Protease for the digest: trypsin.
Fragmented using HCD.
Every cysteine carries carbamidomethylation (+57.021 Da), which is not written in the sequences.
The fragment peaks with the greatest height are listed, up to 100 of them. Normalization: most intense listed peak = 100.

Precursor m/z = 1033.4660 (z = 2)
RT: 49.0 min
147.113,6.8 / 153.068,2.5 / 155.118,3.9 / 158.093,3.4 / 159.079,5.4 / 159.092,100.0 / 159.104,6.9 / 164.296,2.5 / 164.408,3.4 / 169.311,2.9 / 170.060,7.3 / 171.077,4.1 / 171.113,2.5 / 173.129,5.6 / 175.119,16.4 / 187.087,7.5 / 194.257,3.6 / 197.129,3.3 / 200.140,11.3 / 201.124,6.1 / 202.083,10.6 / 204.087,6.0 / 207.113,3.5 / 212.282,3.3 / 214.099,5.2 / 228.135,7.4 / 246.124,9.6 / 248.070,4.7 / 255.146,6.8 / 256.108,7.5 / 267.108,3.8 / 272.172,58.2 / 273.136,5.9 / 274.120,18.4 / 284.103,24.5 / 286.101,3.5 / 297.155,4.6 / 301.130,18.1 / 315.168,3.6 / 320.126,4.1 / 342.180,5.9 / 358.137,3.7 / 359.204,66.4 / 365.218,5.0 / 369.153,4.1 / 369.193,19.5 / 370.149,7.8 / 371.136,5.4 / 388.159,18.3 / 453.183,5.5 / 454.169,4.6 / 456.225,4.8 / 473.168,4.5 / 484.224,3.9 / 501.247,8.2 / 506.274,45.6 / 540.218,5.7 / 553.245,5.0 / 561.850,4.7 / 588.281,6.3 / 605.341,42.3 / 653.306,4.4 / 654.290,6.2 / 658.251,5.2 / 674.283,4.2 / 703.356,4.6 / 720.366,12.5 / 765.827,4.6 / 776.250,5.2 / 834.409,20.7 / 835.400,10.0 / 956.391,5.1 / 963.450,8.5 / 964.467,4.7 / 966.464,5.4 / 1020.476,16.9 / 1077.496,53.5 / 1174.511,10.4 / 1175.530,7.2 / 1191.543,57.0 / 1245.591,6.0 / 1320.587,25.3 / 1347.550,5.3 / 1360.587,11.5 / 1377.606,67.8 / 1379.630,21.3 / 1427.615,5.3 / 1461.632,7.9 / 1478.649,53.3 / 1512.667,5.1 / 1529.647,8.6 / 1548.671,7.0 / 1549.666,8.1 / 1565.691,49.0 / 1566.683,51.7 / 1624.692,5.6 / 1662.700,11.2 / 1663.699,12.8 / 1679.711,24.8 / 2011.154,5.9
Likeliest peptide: LSWNSTGENGGENDVFSPR
Reliability: 99%
Theoretical neutral mass: 2064.9137 Da | Precursor error: +1.8 ppm | Cleavages seen: 16 of 18 | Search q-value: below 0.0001 | Measured neutral mass: 2064.917 Da
Matched peaks: 175.119 y1 +R | 272.172 y2 +P | 359.204 y3 +S | 506.274 y4 +F | 605.341 y5 +V | 720.366 y6 +D | 834.409 y7 +N | 963.450 y8 +E | 1020.476 y9 +G | 1077.496 y10 +G | 1191.543 y11 +N | 1320.587 y12 +E | 1377.606 y13 +G | 1478.649 y14 +T | 1565.691 y15 +S | 201.124 b2 +LS | 501.247 b4 +WN | 588.281 b5 +S | 158.093 y1-NH3 | 255.146 y2-NH3 | 342.180 y3-NH3 | 1174.511 y11-NH3 | 1360.587 y13-NH3 | 1461.632 y14-NH3 | 1548.671 y15-NH3 | 1662.700 y16-NH3 | 369.193 b3-H2O | 484.224 b4-NH3 | 173.129 a2 | 159.079 int TG | 202.083 int NS | 246.124 int SW-CO | 256.108 int SW-H2O | 273.136 int WN-CO | 274.120 int SW | 301.130 int WN | 358.137 int GENG | 370.149 int SWN-H2O | 388.159 int SWN | 159.092 imm. W | 1549.666 y15-NH3+i | 1566.683 y15+i | 1663.699 y16-NH3+i